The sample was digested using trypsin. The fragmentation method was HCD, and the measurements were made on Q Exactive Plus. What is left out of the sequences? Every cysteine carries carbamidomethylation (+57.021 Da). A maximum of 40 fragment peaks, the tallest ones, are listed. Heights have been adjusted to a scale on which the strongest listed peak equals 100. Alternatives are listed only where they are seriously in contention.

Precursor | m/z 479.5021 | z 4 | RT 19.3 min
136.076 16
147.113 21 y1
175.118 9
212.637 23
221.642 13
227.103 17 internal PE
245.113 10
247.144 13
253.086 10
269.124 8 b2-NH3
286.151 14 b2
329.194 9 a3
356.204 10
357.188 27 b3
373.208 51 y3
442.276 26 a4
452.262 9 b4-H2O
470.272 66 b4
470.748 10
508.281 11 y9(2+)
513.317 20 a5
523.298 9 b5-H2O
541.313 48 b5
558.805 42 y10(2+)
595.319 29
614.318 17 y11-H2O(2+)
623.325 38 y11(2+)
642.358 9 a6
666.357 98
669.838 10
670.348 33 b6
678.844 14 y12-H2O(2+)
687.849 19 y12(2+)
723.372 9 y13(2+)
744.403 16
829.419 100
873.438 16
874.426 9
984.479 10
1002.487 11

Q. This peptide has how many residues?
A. Residues: 17.

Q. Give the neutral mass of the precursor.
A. Computed: 1913.979 Da. Method: (m/z − 1.00728) × 4.

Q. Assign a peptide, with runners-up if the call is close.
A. ERAIAEETTRAEGKPEK
ID confidence: 99%